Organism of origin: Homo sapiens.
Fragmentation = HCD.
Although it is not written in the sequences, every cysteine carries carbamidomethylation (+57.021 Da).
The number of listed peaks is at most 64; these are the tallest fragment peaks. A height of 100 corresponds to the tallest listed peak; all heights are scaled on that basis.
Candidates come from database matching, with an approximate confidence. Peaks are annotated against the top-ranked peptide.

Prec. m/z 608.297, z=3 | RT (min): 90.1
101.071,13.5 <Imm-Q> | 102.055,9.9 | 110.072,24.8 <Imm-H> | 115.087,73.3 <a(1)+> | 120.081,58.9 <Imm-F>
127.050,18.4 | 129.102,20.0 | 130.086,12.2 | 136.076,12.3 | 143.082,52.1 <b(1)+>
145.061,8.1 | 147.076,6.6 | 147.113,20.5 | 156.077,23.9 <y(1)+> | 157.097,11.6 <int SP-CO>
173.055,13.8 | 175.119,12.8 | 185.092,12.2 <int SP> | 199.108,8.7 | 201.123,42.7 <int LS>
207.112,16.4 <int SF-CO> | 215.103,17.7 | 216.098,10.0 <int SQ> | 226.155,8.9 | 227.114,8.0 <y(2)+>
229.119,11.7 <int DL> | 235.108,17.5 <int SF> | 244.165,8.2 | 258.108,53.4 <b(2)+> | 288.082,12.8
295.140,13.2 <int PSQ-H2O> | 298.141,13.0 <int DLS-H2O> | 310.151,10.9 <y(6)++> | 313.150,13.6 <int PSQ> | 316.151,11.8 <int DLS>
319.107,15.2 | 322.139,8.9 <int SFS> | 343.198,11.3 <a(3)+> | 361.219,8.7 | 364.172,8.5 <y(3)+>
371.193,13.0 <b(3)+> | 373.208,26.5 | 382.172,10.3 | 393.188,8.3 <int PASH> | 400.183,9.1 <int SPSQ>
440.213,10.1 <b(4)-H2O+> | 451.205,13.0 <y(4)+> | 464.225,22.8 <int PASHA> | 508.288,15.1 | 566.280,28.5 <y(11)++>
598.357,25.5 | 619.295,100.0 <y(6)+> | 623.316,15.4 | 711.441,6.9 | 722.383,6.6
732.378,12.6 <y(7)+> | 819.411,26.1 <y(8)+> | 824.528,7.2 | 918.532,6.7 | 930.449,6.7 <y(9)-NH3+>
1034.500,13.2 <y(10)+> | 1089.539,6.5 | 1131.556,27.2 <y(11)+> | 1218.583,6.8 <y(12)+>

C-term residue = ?
The residue is histidine (H).

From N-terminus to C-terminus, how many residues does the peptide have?
17 residues.

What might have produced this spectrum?
[Carbamyl]-VDLSFSPSQSLPASHAH
Confidence: 0.99

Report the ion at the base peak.
The peak at m/z 619.295 is y(6)+: the last 6 residues (PASHAH), charge 1+.